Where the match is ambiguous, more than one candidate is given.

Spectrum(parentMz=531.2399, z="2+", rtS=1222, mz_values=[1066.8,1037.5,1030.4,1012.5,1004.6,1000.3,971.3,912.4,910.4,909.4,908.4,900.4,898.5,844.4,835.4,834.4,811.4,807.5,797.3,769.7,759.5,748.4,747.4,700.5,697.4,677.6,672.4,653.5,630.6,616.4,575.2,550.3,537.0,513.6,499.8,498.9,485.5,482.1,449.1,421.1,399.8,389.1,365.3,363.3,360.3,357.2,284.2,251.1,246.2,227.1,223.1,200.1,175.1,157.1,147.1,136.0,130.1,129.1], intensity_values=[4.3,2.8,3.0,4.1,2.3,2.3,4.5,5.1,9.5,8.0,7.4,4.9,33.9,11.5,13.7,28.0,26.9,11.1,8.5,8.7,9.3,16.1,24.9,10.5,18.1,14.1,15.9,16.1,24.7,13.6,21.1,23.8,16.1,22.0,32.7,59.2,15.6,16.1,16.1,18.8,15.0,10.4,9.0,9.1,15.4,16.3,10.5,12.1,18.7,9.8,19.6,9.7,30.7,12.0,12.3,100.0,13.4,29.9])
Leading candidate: YSNM(ox)EFVR
Estimated probability: 0.99
PTMs: oxidation on M4
Share of listed intensity explained: 20%
Precursor neutral mass: 1060.465 Da
Order taken from the database: F6-V7
Fragment assignments: y1-H2O 157.1, y1 175.1, a2 223.1, b2 251.1, y3 421.1, y4 550.3, y5 697.4, y6 811.4, y7 898.5

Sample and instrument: The specimen is from Homo sapiens. The study asks which proteins associate with the CTP synthetase CTPS1. GFP-tagged CTPS1 or GFP alone was stably expressed in CTPS1-knockout HEK293T cells and pulled down with anti-GFP beads for interactor identification by LC-MS/MS, with four independent samples per bait. Sample details: strain: HEK293T; material: cells; extract: GFP-Trap immunoprecipitate, on-bead tryptic digest. The enzyme used for digestion was trypsin. Fragmentation was carried out by HCD, with Orbitrap Fusion as the instrument. Expect fragment mass errors of up to 0.5 m/z.